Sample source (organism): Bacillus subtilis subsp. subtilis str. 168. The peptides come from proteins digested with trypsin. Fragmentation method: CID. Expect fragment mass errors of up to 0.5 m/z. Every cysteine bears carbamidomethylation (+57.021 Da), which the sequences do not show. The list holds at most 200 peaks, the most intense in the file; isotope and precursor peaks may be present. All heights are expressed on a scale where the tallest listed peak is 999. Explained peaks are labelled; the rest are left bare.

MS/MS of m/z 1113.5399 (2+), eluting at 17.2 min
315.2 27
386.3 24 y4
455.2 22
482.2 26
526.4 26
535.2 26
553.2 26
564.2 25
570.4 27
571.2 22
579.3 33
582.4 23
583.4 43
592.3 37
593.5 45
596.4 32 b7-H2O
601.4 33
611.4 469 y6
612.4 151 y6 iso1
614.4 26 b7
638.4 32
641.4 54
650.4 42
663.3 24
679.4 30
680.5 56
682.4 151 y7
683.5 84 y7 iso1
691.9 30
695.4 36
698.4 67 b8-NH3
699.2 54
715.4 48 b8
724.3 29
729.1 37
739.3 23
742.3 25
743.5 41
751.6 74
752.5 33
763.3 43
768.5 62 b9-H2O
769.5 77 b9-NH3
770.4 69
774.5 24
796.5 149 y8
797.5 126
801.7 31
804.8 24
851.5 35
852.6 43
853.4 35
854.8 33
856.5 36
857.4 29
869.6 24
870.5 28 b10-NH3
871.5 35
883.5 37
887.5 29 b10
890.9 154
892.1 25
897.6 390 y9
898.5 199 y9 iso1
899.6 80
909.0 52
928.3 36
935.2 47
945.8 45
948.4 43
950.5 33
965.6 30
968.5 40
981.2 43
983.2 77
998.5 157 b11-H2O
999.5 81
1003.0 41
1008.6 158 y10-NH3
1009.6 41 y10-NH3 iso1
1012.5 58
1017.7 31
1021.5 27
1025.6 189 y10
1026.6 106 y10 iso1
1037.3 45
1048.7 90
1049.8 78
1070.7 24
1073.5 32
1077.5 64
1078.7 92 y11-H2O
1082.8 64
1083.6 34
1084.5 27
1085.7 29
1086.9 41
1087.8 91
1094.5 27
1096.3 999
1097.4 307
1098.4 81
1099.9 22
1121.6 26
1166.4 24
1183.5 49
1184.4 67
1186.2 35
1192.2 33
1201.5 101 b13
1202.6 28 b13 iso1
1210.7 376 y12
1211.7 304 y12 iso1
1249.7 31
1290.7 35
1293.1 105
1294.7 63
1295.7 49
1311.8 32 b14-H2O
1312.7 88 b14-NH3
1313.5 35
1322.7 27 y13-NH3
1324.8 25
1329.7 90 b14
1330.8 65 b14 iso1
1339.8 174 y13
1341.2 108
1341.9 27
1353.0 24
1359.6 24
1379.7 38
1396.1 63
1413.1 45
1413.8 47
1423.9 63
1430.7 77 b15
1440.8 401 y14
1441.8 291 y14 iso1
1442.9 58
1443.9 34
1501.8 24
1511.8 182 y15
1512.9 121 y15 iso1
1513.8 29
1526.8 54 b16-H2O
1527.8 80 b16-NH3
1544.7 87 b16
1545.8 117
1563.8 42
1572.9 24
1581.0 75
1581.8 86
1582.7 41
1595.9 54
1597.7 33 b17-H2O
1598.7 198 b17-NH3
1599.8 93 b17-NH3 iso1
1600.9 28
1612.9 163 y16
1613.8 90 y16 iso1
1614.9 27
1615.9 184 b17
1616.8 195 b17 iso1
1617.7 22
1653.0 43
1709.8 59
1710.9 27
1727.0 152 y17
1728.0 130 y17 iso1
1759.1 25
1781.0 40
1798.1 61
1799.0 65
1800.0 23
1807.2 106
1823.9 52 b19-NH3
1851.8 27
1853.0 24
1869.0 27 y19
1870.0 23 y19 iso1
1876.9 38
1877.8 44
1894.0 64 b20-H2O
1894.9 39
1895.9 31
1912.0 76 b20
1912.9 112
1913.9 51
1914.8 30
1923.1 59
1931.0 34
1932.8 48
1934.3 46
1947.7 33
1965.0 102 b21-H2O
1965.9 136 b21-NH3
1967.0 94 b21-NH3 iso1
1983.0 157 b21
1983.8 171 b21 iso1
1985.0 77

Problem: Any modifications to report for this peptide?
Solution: No, there is none to report.

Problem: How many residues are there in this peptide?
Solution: Residues: 23.

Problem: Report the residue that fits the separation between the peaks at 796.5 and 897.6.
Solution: Difference 101.1, in line with threonine (T) (residue mass 101.0).

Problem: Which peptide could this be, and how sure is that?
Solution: GQATAANTATENAQTNAPQAAPK - very high

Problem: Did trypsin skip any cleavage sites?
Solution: Missed cleavages: none.

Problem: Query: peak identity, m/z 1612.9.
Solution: The identity of the m/z 1612.9 peak is y16: the last 16 residues (TATENAQTNAPQAAPK), charge 1+.

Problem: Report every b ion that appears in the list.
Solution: b7, b8, b10, b13, b14, b15, b16, b17, b20 and b21.

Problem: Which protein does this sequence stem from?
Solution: Cell wall-binding protein YocH (yocH, O34669), residues 123 to 145.